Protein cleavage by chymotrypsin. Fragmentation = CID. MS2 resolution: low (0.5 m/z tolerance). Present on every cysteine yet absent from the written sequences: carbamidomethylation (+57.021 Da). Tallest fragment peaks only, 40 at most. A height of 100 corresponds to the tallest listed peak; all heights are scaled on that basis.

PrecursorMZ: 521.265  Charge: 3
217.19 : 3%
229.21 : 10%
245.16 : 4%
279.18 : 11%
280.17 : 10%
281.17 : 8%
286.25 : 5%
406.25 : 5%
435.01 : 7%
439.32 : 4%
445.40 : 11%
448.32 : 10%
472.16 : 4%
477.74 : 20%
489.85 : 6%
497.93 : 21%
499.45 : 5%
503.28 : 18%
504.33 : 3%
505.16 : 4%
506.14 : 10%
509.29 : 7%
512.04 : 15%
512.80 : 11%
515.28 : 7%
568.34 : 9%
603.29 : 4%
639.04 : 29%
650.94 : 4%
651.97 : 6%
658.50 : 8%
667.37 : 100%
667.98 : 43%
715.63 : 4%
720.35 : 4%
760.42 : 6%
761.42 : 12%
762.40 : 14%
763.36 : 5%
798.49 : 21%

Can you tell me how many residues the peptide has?
Its length is 15 residues.

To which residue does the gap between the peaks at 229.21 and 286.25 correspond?
The interval measures 57.04 and matches glycine (G), residue mass 57.02.

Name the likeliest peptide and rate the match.
TVRDCKSFPGGAGPL
ID confidence: 99%
Other candidates: none

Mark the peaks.
* 667.37 = b13²⁺
* 639.04 = b12²⁺
* 497.93 = b8²⁺
* 477.74 = b14³⁺
* 445.40 = b13³⁺
* 229.21 = y2
* 568.34 = y7
* 760.42 = b6
* 286.25 = y3
* 472.16 = b4

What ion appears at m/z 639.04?
m/z 639.04 is b12²⁺: the first 12 residues (TVRDCKSFPGGA), charge 2+.

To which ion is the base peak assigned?
The peak at m/z 667.37 is b13²⁺: the first 13 residues (TVRDCKSFPGGAG), charge 2+.